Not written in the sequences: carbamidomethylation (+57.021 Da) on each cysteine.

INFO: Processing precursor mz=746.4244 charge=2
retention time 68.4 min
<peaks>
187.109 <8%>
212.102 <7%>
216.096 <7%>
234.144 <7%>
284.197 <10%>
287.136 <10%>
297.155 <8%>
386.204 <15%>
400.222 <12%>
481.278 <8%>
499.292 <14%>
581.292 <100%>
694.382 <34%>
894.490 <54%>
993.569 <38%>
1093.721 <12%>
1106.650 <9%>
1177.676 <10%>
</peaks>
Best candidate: VSQALVSLLPSYSK, probability 0.99
Elemental formula: C68H114N16O21; Monoisotopic mass: 1490.8344 Da; Precursor error: -0.1 ppm; Share of listed intensity explained: 93%; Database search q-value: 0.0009; Precursor neutral mass: 1490.834 Da; Stretches of unproven order: V1-S2, S7-L8, P10-Y12, S13-K14
Labelled peaks: b2 = 187.109 | y2 = 234.144 | ALV internal = 284.197 | SQA internal = 287.136 | b3-H2O = 297.155 | b4 = 386.204 | SQAL internal = 400.222 | b5-H2O = 481.278 | b5 = 499.292 | y5 = 581.292 | y6 = 694.382 | y8 = 894.490 | y9 = 993.569 | y10 = 1106.650 | y11 = 1177.676

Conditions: Experimental condition: organism: Medusavirus; material: purified virus particles; extract: whole virion proteins, tryptic digest; genome: AP018495. Peptides were generated by digestion with trypsin. Acquisition was done on Q Exactive Plus.